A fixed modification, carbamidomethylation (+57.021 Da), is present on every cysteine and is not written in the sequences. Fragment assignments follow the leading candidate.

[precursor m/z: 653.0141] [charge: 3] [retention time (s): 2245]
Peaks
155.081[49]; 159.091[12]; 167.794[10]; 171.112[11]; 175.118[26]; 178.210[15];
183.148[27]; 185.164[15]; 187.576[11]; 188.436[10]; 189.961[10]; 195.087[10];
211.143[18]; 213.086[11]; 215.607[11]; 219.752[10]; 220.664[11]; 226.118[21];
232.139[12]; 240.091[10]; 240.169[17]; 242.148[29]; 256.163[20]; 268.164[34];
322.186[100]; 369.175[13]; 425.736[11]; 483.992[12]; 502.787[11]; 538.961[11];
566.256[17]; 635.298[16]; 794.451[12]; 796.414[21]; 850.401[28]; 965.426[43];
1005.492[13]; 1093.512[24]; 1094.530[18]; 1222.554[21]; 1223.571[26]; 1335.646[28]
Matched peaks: 175.118 [y(1)] | 322.186 [y(2)] | 566.256 [y(4)] | 850.401 [y(7)] | 965.426 [y(8)] | 1093.512 [y(9)] | 1222.554 [y(10)] | 1335.646 [y(11)] | 155.081 [b(2)] | 268.164 [b(3)] | 240.169 [a(3)] | 171.112 [VA internal] | 183.148 [PI-CO internal] | 211.143 [PI internal] | 242.148 [VAA internal] | 256.163 [AAI internal]
Best match: GPIVAAILEKDNAVEDFR
Estimated confidence: confident
Other possibilities: n/a
Modified residues: none; Mass error: -5.7 ppm; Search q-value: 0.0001; From protein: Nucleoside diphosphate kinase (ndk, A5F9Z6); Protein's organism: Flavobacterium johnsoniae

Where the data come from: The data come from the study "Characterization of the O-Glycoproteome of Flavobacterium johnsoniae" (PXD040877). The specimen is from Flavobacterium johnsoniae UW101. The sample: strain: UW101; material: soluble fraction; extract: SDS-PAGE gel bands, trypsin digest. Digestion was done with trypsin. The measurements were made on Orbitrap Fusion Lumos.